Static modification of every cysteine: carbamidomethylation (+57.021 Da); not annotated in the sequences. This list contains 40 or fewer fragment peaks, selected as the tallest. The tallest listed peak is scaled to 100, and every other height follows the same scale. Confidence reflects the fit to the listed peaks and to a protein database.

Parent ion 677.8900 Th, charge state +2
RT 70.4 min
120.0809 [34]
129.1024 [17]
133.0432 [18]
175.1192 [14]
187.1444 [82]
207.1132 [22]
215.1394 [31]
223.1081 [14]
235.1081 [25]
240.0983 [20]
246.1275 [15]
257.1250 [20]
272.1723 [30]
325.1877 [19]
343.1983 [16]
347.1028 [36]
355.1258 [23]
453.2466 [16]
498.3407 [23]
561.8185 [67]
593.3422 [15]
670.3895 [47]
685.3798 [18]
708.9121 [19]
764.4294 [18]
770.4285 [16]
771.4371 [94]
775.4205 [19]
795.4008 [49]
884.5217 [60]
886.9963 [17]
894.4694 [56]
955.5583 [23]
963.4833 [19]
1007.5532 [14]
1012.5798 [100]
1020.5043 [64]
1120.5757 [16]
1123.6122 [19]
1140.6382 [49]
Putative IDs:
1. TIQGAITGDILPR, probability 99%
Chemical formula: C59H103N17O19; Order not shown by the fragments: T1-I2, G8-D9
Fragment ions:
120.0809 [34] unassigned
129.1024 [17] unassigned
133.0432 [18] unassigned
175.1192 [14] y1
187.1444 [82] a2
207.1132 [22] unassigned
215.1394 [31] b2
223.1081 [14] unassigned
235.1081 [25] unassigned
240.0983 [20] unassigned
246.1275 [15] unassigned
257.1250 [20] int QGA
272.1723 [30] y2
325.1877 [19] b3-H2O
343.1983 [16] b3
347.1028 [36] unassigned
355.1258 [23] unassigned
453.2466 [16] b5-H2O
498.3407 [23] y4
561.8185 [67] y11-H2O²⁺
593.3422 [15] unassigned
670.3895 [47] y6
685.3798 [18] unassigned
708.9121 [19] unassigned
764.4294 [18] unassigned
770.4285 [16] unassigned
771.4371 [94] y7
775.4205 [19] unassigned
795.4008 [49] unassigned
884.5217 [60] y8
886.9963 [17] unassigned
894.4694 [56] unassigned
955.5583 [23] y9
963.4833 [19] unassigned
1007.5532 [14] unassigned
1012.5798 [100] y10
1020.5043 [64] unassigned
1120.5757 [16] unassigned
1123.6122 [19] y11-NH3
1140.6382 [49] y11

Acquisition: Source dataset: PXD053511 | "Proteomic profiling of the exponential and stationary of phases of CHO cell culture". The sample was taken from Cricetulus griseus. The sample: strain: CHO-K1GS (non-antibody producing); material: cell pellet; medium: CD FortiCHO with 4 mM L-glutamine; treatment: cycloheximide before harvest; dose: 100 µg/ml for 5 min; time: 96 h (exponential phase). Proteins were cut into peptides with trypsin. The fragmentation method was HCD, and the measurements were made on Orbitrap Eclipse.